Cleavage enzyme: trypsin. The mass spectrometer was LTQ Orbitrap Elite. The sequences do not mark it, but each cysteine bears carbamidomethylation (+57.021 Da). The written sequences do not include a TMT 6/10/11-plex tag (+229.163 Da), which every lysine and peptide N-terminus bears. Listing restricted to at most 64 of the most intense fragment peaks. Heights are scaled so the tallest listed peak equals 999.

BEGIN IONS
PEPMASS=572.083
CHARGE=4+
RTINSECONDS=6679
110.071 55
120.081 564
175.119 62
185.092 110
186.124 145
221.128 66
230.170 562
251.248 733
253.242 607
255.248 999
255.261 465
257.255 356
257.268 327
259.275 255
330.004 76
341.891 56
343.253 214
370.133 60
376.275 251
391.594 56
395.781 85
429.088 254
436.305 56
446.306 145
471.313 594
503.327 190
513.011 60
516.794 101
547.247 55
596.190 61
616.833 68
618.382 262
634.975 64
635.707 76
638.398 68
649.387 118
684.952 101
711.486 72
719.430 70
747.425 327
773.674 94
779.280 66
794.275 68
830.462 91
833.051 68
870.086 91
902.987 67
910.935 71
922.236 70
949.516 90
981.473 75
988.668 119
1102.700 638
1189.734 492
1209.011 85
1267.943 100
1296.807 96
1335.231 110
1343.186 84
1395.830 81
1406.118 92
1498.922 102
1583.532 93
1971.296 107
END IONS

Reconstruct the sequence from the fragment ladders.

Precursor m/z 572.083 at 4+ works out to 2284.303 Da neutral mass.

y ladder, read from the C-terminal end, beginning with water plus a proton (19.018):
y1 376.275: +357.257 = K(+229.16)
y 1102.700: +726.425 = an unresolved gap
y 1189.734: +87.034 = S
From the final y ion to the full peptide (MH+): 1095.58 = an unresolved gap

b ladder from the N-terminus, baseline proton = 1.007:
b1 343.253: +342.246 = L/I with the terminal +229.16
b2 471.313: +128.060 = Q
b3 618.382: +147.069 = F
b4 747.425: +129.043 = E
b6 949.516: +202.091 = a gap consistent with A + M, or T + T

Across the two ladders, b 949.516 to the complement of y 1189.734: 147.07 = F

Result: LQFE<202.091>FS<726.425>K, incomplete where a mass is shown. L stands for leucine or isoleucine, which have the same mass.

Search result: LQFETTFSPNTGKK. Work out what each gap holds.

202.091 = TT (calculated 202.095)
726.425 = PNTGK(+229.16) (calculated 726.423)
The peptide's calculated mass is 2284.304 Da.

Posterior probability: 0.99
Assignments: 120.081 Imm-F, 230.170 whole tag, 343.253 b1, 376.275 y1, 395.781 y3^2, 446.306 y4^2, 471.313 b2, 503.327 y5^2, 618.382 b3, 719.430 y9^2, 747.425 b4, 830.462 b5-H2O, 949.516 b6, 1102.700 y6, 1189.734 y7